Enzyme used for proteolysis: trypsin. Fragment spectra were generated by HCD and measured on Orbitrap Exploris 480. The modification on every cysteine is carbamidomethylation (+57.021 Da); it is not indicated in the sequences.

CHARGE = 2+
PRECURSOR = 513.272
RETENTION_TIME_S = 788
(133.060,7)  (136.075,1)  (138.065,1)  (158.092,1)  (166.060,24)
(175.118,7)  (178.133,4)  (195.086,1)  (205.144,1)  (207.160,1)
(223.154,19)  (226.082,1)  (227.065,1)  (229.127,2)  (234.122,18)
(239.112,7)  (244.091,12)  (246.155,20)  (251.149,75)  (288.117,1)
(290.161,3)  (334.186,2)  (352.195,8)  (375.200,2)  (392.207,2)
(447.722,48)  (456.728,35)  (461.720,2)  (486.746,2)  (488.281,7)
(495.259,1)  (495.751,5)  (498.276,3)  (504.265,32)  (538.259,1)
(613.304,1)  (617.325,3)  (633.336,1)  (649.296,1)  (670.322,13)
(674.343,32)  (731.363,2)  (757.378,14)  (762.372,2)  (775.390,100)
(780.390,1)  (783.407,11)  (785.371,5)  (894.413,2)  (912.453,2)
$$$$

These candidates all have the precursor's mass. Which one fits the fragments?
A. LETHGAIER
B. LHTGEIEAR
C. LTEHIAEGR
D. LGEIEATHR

Answer: B
Matching b and y ions: 7 for A, 13 for B, 3 for C and 4 for D.

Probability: 0.99
Peaks accounted for: 775.390 is y7, 251.149 is b2, 447.722 is y8-H2O++, 456.728 is y8++, 504.265 is precursor-H2O++, 674.343 is y6, 246.155 is y2, 223.154 is a2, 757.378 is y7-H2O, 352.195 is b3, 488.281 is y4, 239.112 is internal-HT, 175.118 is y1, 617.325 is y5, 912.453 is y8, 334.186 is b3-H2O, 762.372 is b7-H2O, 375.200 is y3, 229.127 is y2-NH3, 288.117 is internal-TGE, 538.259 is b5, 780.390 is b7, 633.336 is b6-H2O, 158.092 is y1-NH3